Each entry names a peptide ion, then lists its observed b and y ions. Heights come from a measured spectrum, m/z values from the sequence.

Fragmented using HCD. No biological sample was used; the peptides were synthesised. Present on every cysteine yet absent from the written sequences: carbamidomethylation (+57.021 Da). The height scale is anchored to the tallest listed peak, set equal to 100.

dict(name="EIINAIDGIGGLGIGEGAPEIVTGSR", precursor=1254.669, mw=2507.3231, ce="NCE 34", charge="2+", mass=np.array([175.1190,243.1339,262.1510,319.1725,356.2180,420.2201,470.2609,519.2885,541.2980,632.3726,654.3821,826.4305,858.4680,929.5051,939.5146,986.5266,1115.5691,1172.5906,1223.6631,1285.6747,1342.6962,1455.7802,1512.8016,1569.8231,1682.9072,1739.9286,1854.9556,1968.0397]), h=np.array([26.10,36.38,7.71,19.24,10.38,40.31,12.82,31.91,49.05,25.34,5.99,11.57,77.10,10.03,3.82,45.83,10.30,88.09,6.13,17.04,74.71,12.54,20.56,100.00,8.07,31.01,24.01,6.38]), ann=["y1","b2","y2","y3","b3","y4","b4","y5","b5","y6","b6","b8","y8","y9","b9","y10","y11","y12","b13","y13","y14","y15","y16","y17","y18","y19","y20","y21"])

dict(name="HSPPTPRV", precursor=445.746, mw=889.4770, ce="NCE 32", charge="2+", mass=np.array([225.0982,285.1739,333.7003,371.2401,387.2063,472.2878,569.3406,666.3933,753.4254]), h=np.array([64.99,3.00,16.00,3.00,10.00,2.00,20.00,100.00,24.00]), ann=["b2","y5^2+","y6^2+","y3","b7^2+","y4","y5","y6","y7"])

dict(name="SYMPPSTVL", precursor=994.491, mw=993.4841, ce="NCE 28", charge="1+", mass=np.array([251.1026,382.1431,479.1959,516.3028,613.3555,663.2807,744.3961,764.3284,863.3968]), h=np.array([3.00,2.00,2.00,3.00,100.00,1.00,6.00,4.00,6.00]), ann=["b2","b3","b4","y5","y6","b6","y7","b7","b8"])

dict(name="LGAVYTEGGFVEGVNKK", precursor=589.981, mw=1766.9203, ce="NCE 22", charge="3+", mass=np.array([171.1128,242.1499,341.2183,504.2816,517.7851,545.3406,582.3064,632.8303,674.3832,714.3619,763.8961,799.4147,827.9254]), h=np.array([18.99,23.00,13.00,4.00,4.00,2.00,6.00,27.00,2.00,100.00,31.01,27.00,45.00]), ann=["b2","b3","b4","b5","y10^2+","y5","y11^2+","y12^2+","y6","y13^2+","y14^2+","y15^2+","y16^2+"])